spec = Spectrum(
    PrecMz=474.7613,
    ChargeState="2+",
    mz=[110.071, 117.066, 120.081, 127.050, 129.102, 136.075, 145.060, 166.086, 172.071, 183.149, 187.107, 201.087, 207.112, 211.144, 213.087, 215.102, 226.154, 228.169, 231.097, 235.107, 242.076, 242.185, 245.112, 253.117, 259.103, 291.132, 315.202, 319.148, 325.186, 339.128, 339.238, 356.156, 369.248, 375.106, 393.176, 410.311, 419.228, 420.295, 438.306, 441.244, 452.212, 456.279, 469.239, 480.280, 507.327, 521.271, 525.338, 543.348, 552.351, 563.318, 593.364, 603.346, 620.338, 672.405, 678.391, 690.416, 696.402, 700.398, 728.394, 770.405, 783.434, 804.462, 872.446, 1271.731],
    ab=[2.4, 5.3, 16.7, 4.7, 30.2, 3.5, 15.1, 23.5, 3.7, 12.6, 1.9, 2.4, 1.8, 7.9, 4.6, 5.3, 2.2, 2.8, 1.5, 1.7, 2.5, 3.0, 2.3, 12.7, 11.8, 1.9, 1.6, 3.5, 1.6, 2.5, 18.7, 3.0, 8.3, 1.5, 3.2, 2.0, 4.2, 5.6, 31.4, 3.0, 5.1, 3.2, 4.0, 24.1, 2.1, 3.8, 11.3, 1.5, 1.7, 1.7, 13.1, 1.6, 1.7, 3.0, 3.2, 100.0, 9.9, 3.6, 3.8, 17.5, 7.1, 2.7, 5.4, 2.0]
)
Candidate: SGNPIKVSF
Probability: 99%
Other contenders: nothing close
Mods: none
Chemical formula: C43H69N11O13
Calculated monoisotopic mass: 947.5076 Da
Mass error: +0.4 ppm
Protein match: RNA-binding protein FUS (FUS, P35637)
Residues: 360-368
Precursor neutral mass: 947.508 Da
Order not shown by the fragments: S1-G2, K6-V7
Interpreted peaks:
ion	m/z
a2	117.066
imm F	120.081
b2-H2O	127.050
b2	145.060
y1	166.086
internal-GN	172.071
internal-PI-CO	183.149
internal-VS	187.107
internal-PI	211.144
internal-KV	228.169
y2-H2O	235.107
b3-NH3	242.076
internal-IK	242.185
y2	253.117
b3	259.103
internal-KVS	315.202
internal-NPI	325.186
b4-NH3	339.128
internal-PIK	339.238
b4	356.156
internal-PIKV	438.306
a5	441.244
b5-NH3	452.212
b5	469.239
y4	480.280
internal-PIKVS	525.338
y5	593.364
y6-H2O	672.405
b7-H2O	678.391
y6	690.416
b7	696.402
b8	783.434
y7	804.462

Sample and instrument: Sample conditions: organism: Homo sapiens infected with Mycobacterium bovis BCG; strain: THP-1; material: macrophage-like cells (PMA-differentiated); treatment: infection with BCG-GFP; extract: HLA class I-bound peptides (W6/32 immunoprecipitation); fraction: pooled even HPLC fractions. Protease: none. Acquisition was done on Orbitrap Fusion Lumos.